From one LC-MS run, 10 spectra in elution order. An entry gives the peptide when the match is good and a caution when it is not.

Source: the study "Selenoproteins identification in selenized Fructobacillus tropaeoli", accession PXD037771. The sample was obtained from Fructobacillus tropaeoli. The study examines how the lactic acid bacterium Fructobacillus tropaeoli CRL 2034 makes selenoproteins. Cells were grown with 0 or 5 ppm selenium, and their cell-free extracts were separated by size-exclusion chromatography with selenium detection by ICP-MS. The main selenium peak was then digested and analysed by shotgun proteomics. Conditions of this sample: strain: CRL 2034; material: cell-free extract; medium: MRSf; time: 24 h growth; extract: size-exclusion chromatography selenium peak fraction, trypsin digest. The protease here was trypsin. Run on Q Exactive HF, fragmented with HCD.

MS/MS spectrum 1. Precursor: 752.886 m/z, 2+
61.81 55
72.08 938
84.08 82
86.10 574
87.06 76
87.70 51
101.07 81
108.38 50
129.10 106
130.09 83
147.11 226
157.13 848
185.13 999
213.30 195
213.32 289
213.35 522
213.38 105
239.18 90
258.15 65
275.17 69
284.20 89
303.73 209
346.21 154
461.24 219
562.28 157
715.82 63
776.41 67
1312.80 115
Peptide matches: {"ALVDNNTTLTDAQK with an M+1 precursor": "98%"}
PTMs: none
Molecular formula: C62H106N18O25
Cleavages seen: 8 of 13
Residues the ladder does not order: A1-L2, D4-T7, T8-L9
Fragment ions:
61.81 55 unknown
72.08 938 imm V
84.08 82 imm K-NH3
86.10 574 imm L/I
87.06 76 imm N
87.70 51 unknown
101.07 81 imm Q
108.38 50 unknown
129.10 106 y(1)-H2O
130.09 83 y(1)-NH3
147.11 226 y(1)
157.13 848 a(2)
185.13 999 b(2)
213.30 195 unknown
213.32 289 unknown
213.35 522 unknown
213.38 105 unknown
239.18 90 unknown
258.15 65 y(2)-NH3
275.17 69 y(2)
284.20 89 b(3)
303.73 209 unknown
346.21 154 y(3)
461.24 219 y(4)
562.28 157 y(5)
715.82 63 unknown
776.41 67 y(7)
1312.80 115 unknown

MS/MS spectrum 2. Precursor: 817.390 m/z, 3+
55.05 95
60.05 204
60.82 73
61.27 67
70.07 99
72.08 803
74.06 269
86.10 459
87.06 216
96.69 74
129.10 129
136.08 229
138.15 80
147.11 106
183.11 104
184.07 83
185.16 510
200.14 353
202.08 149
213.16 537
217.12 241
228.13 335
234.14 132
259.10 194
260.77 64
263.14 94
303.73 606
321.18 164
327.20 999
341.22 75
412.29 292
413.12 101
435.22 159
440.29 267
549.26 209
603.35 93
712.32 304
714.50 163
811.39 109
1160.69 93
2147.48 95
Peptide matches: {"VLNIYGNSTGGSASDTTVYNNSSK with an M+1 precursor": "90%"}
PTMs: none
Molecular formula: C102H161N29O41
Cleavages seen: 11 of 23
Residues the ladder does not order: V1-L2, G6-T17
Fragment ions:
55.05 95 unknown
60.05 204 imm S
60.82 73 unknown
61.27 67 unknown
70.07 99 unknown
72.08 803 imm V
74.06 269 y(1)^2+
86.10 459 imm L/I
87.06 216 imm N
96.69 74 unknown
129.10 129 y(1)-H2O
136.08 229 imm Y
138.15 80 unknown
147.11 106 y(1)
183.11 104 unknown
184.07 83 int. NS-H2O
185.16 510 a(2)
200.14 353 int. LN-CO
202.08 149 int. NS
213.16 537 b(2)
217.12 241 y(2)-NH3
228.13 335 int. LN
234.14 132 y(2)
259.10 194 int. GNS
260.77 64 unknown
263.14 94 int. VY
303.73 606 unknown
321.18 164 y(3)
327.20 999 b(3)
341.22 75 int. LNI
412.29 292 a(4)
413.12 101 unknown
435.22 159 y(4)
440.29 267 b(4)
549.26 209 y(5)
603.35 93 b(5)
712.32 304 y(6)
714.50 163 unknown
811.39 109 y(7)
1160.69 93 unknown
2147.48 95 unknown

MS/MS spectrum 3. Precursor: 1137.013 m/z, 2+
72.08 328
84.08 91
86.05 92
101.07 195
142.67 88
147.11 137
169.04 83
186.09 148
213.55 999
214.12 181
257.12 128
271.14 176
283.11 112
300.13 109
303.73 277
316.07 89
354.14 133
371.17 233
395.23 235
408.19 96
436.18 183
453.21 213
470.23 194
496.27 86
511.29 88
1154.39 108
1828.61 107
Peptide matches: {"VNGQAVDFTMDNDQDQVTFK with an M+1 precursor": "85%"}
PTMs: none
Molecular formula: C96H146N26O36S
Cleavages seen: 5 of 19
Residues the ladder does not order: V1-N2, Q4-A5, V6-V17, T18-F19
Fragment ions:
72.08 328 imm V
84.08 91 imm K-NH3
86.05 92 unknown
101.07 195 imm Q
142.67 88 unknown
147.11 137 y(1)
169.04 83 unknown
186.09 148 unknown
213.55 999 unknown
214.12 181 b(2)
257.12 128 int. GQA
271.14 176 b(3)
283.11 112 unknown
300.13 109 int. NGQ
303.73 277 unknown
316.07 89 unknown
354.14 133 unknown
371.17 233 int. NGQA
395.23 235 y(3)
408.19 96 unknown
436.18 183 unknown
453.21 213 b(5)-NH3
470.23 194 b(5)
496.27 86 unknown
511.29 88 unknown
1154.39 108 unknown
1828.61 107 unknown

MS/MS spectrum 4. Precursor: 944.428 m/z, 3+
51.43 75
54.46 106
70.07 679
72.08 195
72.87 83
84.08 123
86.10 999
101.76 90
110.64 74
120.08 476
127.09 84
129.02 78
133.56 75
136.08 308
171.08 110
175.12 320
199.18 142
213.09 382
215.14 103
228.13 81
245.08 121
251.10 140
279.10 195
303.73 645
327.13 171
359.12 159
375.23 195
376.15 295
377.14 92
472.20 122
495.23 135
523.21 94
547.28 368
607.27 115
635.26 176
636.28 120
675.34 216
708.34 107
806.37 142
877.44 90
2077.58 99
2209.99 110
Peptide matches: {"YDENLPDYFIAPDNTGQAMQGDTVR with an M+1 precursor": "90%"}
PTMs: none
Molecular formula: C122H180N32O44S
Cleavages seen: 7 of 24
Residues the ladder does not order: Y1-D2, E3-L5, P6-A18, G21-D22, T23-V24
Fragment ions:
51.43 75 unknown
54.46 106 unknown
70.07 679 imm P
72.08 195 imm V
72.87 83 unknown
84.08 123 unknown
86.10 999 imm L/I
101.76 90 unknown
110.64 74 unknown
120.08 476 imm F
127.09 84 unknown
129.02 78 unknown
133.56 75 unknown
136.08 308 imm Y
171.08 110 unknown
175.12 320 y(1)
199.18 142 unknown
213.09 382 int. PD
215.14 103 unknown
228.13 81 int. NL
245.08 121 int. DE
251.10 140 a(2)
279.10 195 b(2)
303.73 645 unknown
327.13 171 int. PDN
359.12 159 int. DEN
375.23 195 y(3)
376.15 295 int. PDY
377.14 92 unknown
472.20 122 int. DENL
495.23 135 unknown
523.21 94 unknown
547.28 368 y(5)
607.27 115 a(5)
635.26 176 b(5)
636.28 120 unknown
675.34 216 y(6)
708.34 107 unknown
806.37 142 y(7)
877.44 90 unknown
2077.58 99 unknown
2209.99 110 unknown

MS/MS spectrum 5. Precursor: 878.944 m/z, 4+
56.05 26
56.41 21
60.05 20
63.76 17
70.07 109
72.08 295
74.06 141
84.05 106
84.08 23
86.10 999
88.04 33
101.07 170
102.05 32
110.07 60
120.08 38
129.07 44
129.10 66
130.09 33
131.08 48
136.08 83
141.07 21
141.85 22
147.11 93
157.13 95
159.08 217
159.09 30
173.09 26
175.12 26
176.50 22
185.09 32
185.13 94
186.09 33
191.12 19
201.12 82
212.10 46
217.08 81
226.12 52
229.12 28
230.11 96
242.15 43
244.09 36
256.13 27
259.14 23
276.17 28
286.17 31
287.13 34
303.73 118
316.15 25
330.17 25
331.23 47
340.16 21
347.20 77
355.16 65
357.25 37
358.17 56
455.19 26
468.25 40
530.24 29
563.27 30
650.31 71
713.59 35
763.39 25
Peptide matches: {"LATDEGLEVTDIQTGQGNLEDHLLSVLSTDATR with an M+1 precursor": "85%"}
PTMs: none
Molecular formula: C147H243N41O58
Cleavages seen: 9 of 32
Residues the ladder does not order: L1-A2, D4-E5, G6-V26, T29-D30
Fragment ions:
56.05 26 unknown
56.41 21 unknown
60.05 20 imm S
63.76 17 unknown
70.07 109 unknown
72.08 295 imm V
74.06 141 imm T
84.05 106 imm E-H2O
84.08 23 unknown
86.10 999 imm L/I
88.04 33 imm D
101.07 170 imm Q
102.05 32 imm E
110.07 60 imm H
120.08 38 unknown
129.07 44 unknown
129.10 66 unknown
130.09 33 unknown
131.08 48 int. TG-CO
136.08 83 unknown
141.07 21 int. TG-H2O
141.85 22 unknown
147.11 93 unknown
157.13 95 a(2)
159.08 217 int. TG
159.09 30 unknown
173.09 26 int. AT
175.12 26 y(1)
176.50 22 unknown
185.09 32 unknown
185.13 94 b(2)
186.09 33 int. GQ
191.12 19 unknown
201.12 82 int. VT
212.10 46 int. QT-H2O
217.08 81 int. TD
226.12 52 unknown
229.12 28 int. EV
230.11 96 int. QT
242.15 43 int. IQ
244.09 36 unknown
256.13 27 unknown
259.14 23 y(2)-NH3
276.17 28 y(2)
286.17 31 b(3)
287.13 34 int. QTG
303.73 118 unknown
316.15 25 unknown
330.17 25 y(3)-NH3
331.23 47 unknown
340.16 21 unknown
347.20 77 y(3)
355.16 65 unknown
357.25 37 unknown
358.17 56 unknown
455.19 26 unknown
468.25 40 unknown
530.24 29 b(5)
563.27 30 y(5)
650.31 71 y(6)
713.59 35 unknown
763.39 25 y(7)

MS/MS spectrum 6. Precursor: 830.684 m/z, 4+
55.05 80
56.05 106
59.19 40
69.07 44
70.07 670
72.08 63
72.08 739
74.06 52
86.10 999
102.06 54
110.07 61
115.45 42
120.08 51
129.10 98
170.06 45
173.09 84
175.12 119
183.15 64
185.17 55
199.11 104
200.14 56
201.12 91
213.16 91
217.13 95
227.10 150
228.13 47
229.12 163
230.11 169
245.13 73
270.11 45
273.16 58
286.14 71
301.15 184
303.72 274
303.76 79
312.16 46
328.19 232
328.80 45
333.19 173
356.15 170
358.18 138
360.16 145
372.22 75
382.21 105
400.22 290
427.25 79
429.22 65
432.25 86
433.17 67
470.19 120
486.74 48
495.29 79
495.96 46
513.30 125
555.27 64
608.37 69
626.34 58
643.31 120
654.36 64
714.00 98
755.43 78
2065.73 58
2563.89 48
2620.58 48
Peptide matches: {"TAGAVILEPIMAVDIVVPEENLGDVM[Oxidation]GHVSAR with an M+1 precursor": "65%", "TAGAVILEPIM[Oxidation]AVDIVVPEENLGDVMGHVSAR with an M+1 precursor": "25%"}
Fragment ions, taking the likeliest candidate:
55.05 80 unknown
56.05 106 unknown
59.19 40 unknown
69.07 44 unknown
70.07 670 imm P
72.08 63 unknown
72.08 739 imm V
74.06 52 a(1)
86.10 999 imm L/I
102.06 54 imm E
110.07 61 imm H
115.45 42 unknown
120.08 51 unknown
129.10 98 unknown
170.06 45 unknown
173.09 84 b(2)
175.12 119 y(1)
183.15 64 unknown
185.17 55 int. VI-CO
199.11 104 int. EP-CO
200.14 56 int. NL-CO
201.12 91 int. DI-CO
213.16 91 int. VI
217.13 95 unknown
227.10 150 int. EP
228.13 47 int. NL
229.12 163 int. DI
230.11 169 b(3)
245.13 73 unknown
270.11 45 unknown
273.16 58 a(4)
286.14 71 int. AVD
301.15 184 b(4)
303.72 274 unknown
303.76 79 unknown
312.16 46 unknown
328.19 232 int. VDI
328.80 45 unknown
333.19 173 y(3)
356.15 170 int. PEE
358.18 138 unknown
360.16 145 unknown
372.22 75 a(5)
382.21 105 b(5)-H2O
400.22 290 b(5)
427.25 79 int. VDIV
429.22 65 unknown
432.25 86 y(4)
433.17 67 unknown
470.19 120 int. PEEN
486.74 48 unknown
495.29 79 b(6)-H2O
495.96 46 unknown
513.30 125 b(6)
555.27 64 unknown
608.37 69 b(7)-H2O
626.34 58 y(6)
643.31 120 unknown
654.36 64 unknown
714.00 98 unknown
755.43 78 b(8)
2065.73 58 unknown
2563.89 48 unknown
2620.58 48 unknown

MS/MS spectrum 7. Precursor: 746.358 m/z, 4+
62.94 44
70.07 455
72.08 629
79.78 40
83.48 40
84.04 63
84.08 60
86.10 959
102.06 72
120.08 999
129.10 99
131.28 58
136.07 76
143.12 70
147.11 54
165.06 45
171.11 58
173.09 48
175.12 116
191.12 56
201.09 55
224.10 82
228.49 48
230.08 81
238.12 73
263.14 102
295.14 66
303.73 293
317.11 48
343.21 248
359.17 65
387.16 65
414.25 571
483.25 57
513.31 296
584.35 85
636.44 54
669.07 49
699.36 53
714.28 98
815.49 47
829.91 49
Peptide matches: {"EAGFEELNDLFAGPSAVAFSNDDAVAPAR with an M+2 precursor": "60%"}
Fragment ions:
62.94 44 unknown
70.07 455 imm P
72.08 629 imm V
79.78 40 unknown
83.48 40 unknown
84.04 63 imm E-H2O
84.08 60 unknown
86.10 959 imm L/I
102.06 72 a(1)
120.08 999 imm F
129.10 99 unknown
131.28 58 unknown
136.07 76 unknown
143.12 70 int. AV-CO
147.11 54 unknown
165.06 45 unknown
171.11 58 int. AV
173.09 48 a(2)
175.12 116 y(1)
191.12 56 unknown
201.09 55 b(2)
224.10 82 unknown
228.49 48 unknown
230.08 81 int. ND
238.12 73 unknown
263.14 102 unknown
295.14 66 unknown
303.73 293 unknown
317.11 48 int. SND
343.21 248 y(3)
359.17 65 unknown
387.16 65 b(4)-H2O
414.25 571 y(4)
483.25 57 unknown
513.31 296 y(5)
584.35 85 y(6)
636.44 54 unknown
669.07 49 unknown
699.36 53 unknown
714.28 98 unknown
815.49 47 unknown
829.91 49 unknown

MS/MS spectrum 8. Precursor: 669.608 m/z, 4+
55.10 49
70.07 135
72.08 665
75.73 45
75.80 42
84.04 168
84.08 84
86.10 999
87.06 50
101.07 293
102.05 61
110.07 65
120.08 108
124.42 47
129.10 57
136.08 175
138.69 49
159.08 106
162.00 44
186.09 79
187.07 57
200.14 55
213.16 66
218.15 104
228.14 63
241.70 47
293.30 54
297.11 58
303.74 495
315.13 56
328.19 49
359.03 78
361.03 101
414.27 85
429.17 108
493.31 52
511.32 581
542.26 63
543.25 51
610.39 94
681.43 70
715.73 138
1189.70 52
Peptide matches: {"DAQNIADDLGQDLVLVQANAVPPVAK with an M+1 precursor": "90%"}
PTMs: none
Molecular formula: C116H192N32O40
Cleavages seen: 9 of 25
Residues the ladder does not order: D1-A2, A6-N19, P23-V24, A25-K26
Fragment ions:
55.10 49 unknown
70.07 135 imm P
72.08 665 imm V
75.73 45 unknown
75.80 42 unknown
84.04 168 imm Q-NH3
84.08 84 imm K-NH3
86.10 999 imm L/I
87.06 50 imm N
101.07 293 imm Q
102.05 61 unknown
110.07 65 unknown
120.08 108 unknown
124.42 47 unknown
129.10 57 y(1)-H2O
136.08 175 unknown
138.69 49 unknown
159.08 106 a(2)
162.00 44 unknown
186.09 79 int. GQ
187.07 57 b(2)
200.14 55 y(2)-H2O
213.16 66 int. LV
218.15 104 y(2)
228.14 63 int. NI
241.70 47 unknown
293.30 54 unknown
297.11 58 b(3)-H2O
303.74 495 unknown
315.13 56 b(3)
328.19 49 int. DLV
359.03 78 unknown
361.03 101 unknown
414.27 85 y(4)
429.17 108 b(4)
493.31 52 unknown
511.32 581 y(5)
542.26 63 b(5)
543.25 51 unknown
610.39 94 y(6)
681.43 70 y(7)
715.73 138 unknown
1189.70 52 y(12)-NH3

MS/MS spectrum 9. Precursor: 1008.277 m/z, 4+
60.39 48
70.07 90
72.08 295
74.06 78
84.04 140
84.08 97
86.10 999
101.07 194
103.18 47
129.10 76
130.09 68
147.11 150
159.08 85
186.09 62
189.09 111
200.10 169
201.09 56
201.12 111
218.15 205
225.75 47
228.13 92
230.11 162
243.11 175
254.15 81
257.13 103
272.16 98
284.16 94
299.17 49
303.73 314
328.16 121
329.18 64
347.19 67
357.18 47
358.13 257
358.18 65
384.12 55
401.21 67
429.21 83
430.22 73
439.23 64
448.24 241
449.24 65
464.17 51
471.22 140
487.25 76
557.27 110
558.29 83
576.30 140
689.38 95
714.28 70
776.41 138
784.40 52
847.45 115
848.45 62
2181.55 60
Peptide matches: {"TSINAATSLAAVTQAQQTGAQAINQDILSAEIASLQTEAK with an M+2 precursor": "85%"}
PTMs: none
Molecular formula: C169H287N49O64
Cleavages seen: 11 of 39
Residues the ladder does not order: T1-S2, I3-A5, T7-I32
Fragment ions:
60.39 48 unknown
70.07 90 unknown
72.08 295 imm V
74.06 78 y(1)^2+
84.04 140 imm E-H2O
84.08 97 imm K-NH3
86.10 999 imm L/I
101.07 194 imm Q
103.18 47 unknown
129.10 76 y(1)-H2O
130.09 68 y(1)-NH3
147.11 150 y(1)
159.08 85 int. TG
186.09 62 int. NA
189.09 111 b(2)
200.10 169 int. QA
201.09 56 int. AE
201.12 111 y(2)-NH3
218.15 205 y(2)
225.75 47 unknown
228.13 92 int. IN
230.11 162 int. TQ
243.11 175 int. NQ
254.15 81 unknown
257.13 103 int. QQ
272.16 98 int. SLA
284.16 94 b(3)-H2O
299.17 49 int. INA
303.73 314 unknown
328.16 121 int. QAQ
329.18 64 y(3)-H2O
347.19 67 y(3)
357.18 47 int. QDI
358.13 257 unknown
358.18 65 unknown
384.12 55 unknown
401.21 67 unknown
429.21 83 unknown
430.22 73 y(4)-H2O
439.23 64 unknown
448.24 241 y(4)
449.24 65 unknown
464.17 51 unknown
471.22 140 int. INQD
487.25 76 b(5)
557.27 110 unknown
558.29 83 b(6)
576.30 140 y(5)
689.38 95 y(6)
714.28 70 unknown
776.41 138 y(7)
784.40 52 unknown
847.45 115 y(8)
848.45 62 unknown
2181.55 60 unknown

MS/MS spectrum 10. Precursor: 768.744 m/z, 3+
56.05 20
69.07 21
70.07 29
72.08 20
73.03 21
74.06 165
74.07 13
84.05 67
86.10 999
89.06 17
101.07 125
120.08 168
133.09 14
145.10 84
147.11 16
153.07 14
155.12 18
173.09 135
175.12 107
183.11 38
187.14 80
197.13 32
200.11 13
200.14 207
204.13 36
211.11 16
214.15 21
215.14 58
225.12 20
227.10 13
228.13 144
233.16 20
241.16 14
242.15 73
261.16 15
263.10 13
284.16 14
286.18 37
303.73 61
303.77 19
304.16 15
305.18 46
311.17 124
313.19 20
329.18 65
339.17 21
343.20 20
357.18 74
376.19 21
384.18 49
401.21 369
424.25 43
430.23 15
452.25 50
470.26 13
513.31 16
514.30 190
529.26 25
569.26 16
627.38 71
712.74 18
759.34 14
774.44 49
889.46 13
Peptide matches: {"TALGGEETLSTIQLDFLLPER with an M+1 precursor": "99%"}
PTMs: none
Molecular formula: C102H167N25O35
Cleavages seen: 12 of 20
Residues the ladder does not order: T1-A2, G5-E6, E7-T8, L9-L14
Fragment ions:
56.05 20 unknown
69.07 21 unknown
70.07 29 imm P
72.08 20 unknown
73.03 21 unknown
74.06 165 a(1)
74.07 13 unknown
84.05 67 imm E-H2O
86.10 999 imm L/I
89.06 17 unknown
101.07 125 imm Q
120.08 168 imm F
133.09 14 unknown
145.10 84 a(2)
147.11 16 unknown
153.07 14 unknown
155.12 18 unknown
173.09 135 b(2)
175.12 107 y(1)
183.11 38 unknown
187.14 80 int. TL-CO
197.13 32 int. TL-H2O
200.11 13 unknown
200.14 207 unknown
204.13 36 unknown
211.11 16 unknown
214.15 21 int. IQ-CO
215.14 58 int. TL
225.12 20 unknown
227.10 13 int. PE
228.13 144 int. LGG
233.16 20 int. FL-CO
241.16 14 unknown
242.15 73 int. IQ
261.16 15 int. FL
263.10 13 int. DF
284.16 14 unknown
286.18 37 b(3)
303.73 61 unknown
303.77 19 unknown
304.16 15 y(2)
305.18 46 unknown
311.17 124 unknown
313.19 20 unknown
329.18 65 unknown
339.17 21 unknown
343.20 20 b(4)
357.18 74 int. QLD
376.19 21 int. LDF
384.18 49 y(3)-NH3
401.21 369 y(3)
424.25 43 unknown
430.23 15 int. STIQ
452.25 50 unknown
470.26 13 unknown
513.31 16 unknown
514.30 190 y(4)
529.26 25 b(6)
569.26 16 unknown
627.38 71 y(5)
712.74 18 unknown
759.34 14 b(8)
774.44 49 y(6)
889.46 13 y(7)